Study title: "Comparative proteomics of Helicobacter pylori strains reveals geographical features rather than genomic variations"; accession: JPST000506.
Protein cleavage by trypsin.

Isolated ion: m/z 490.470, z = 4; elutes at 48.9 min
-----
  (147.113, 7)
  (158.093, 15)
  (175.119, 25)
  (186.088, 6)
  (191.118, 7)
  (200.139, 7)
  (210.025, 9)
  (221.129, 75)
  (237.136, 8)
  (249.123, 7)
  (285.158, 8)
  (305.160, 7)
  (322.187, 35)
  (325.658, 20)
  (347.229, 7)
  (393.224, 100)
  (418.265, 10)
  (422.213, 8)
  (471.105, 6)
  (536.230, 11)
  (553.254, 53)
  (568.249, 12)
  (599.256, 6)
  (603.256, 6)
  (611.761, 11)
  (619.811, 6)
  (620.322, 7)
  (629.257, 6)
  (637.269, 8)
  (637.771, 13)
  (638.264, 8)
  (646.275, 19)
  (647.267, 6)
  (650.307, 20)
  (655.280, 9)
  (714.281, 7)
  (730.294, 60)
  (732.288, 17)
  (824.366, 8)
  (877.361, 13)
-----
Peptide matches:
1) NAVHFANEHDSSPC(+57.02)AFR (very strong)
Formula: C83H119N27O27S | From protein: 1-deoxy-D-xylulose-5-phosphate synthase (dxs, A0AB37V1B7) | Taxon: Helicobacter pylori | Precursor neutral mass: 1957.851 Da
Fragment ions:
175.119: y1 +R
322.187: y2 +F
393.224: y3 +A
553.254: y4 +C(+57.02)
650.307: y5 +P
325.658: y5^2
824.366: y7 +SS
603.256: y10^2 +EHD
186.088: b2 +NA
285.158: b3 +V
422.213: b4 +H
568.249: b10^2
611.761: b11^2 +S
655.280: b12^2 +S
305.160: y2-NH3
536.230: y4-NH3
646.275: b12-H2O^2
158.093: a2
237.136: VH internal